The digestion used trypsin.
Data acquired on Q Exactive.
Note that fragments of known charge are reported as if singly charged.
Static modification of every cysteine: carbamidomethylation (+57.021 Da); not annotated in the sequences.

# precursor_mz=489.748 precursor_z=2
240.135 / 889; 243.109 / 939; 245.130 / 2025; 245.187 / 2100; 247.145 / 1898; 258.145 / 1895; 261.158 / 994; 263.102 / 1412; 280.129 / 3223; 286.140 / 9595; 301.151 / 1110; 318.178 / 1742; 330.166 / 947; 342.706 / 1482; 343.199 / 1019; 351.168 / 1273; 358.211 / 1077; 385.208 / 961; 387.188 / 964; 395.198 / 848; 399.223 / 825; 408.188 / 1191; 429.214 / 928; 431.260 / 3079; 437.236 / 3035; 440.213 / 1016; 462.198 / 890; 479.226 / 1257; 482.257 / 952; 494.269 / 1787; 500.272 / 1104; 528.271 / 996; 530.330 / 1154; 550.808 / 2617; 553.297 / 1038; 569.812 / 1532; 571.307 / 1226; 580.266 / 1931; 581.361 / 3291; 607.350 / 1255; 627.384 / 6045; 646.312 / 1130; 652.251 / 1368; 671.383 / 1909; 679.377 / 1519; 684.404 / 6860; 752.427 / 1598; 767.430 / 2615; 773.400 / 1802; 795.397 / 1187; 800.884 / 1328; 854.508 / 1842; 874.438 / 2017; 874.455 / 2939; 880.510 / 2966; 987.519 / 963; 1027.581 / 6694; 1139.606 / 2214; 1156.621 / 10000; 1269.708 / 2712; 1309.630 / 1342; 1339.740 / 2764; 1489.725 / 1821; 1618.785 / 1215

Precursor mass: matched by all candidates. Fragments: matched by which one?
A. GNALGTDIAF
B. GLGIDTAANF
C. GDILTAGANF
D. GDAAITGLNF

Best fit: C

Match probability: 99%
Fragment annotation:
mz,ion
243.109,int GAN
258.145,a3
263.102,y2-17
280.129,y2
286.140,b3
301.151,int TAGA
343.199,int LTAG
351.168,y3
399.223,b4
408.188,y4
462.198,y5-17
479.226,y5
482.257,b5-18
500.272,b5
553.297,b6-18
571.307,b6
580.266,y6
795.397,b9-18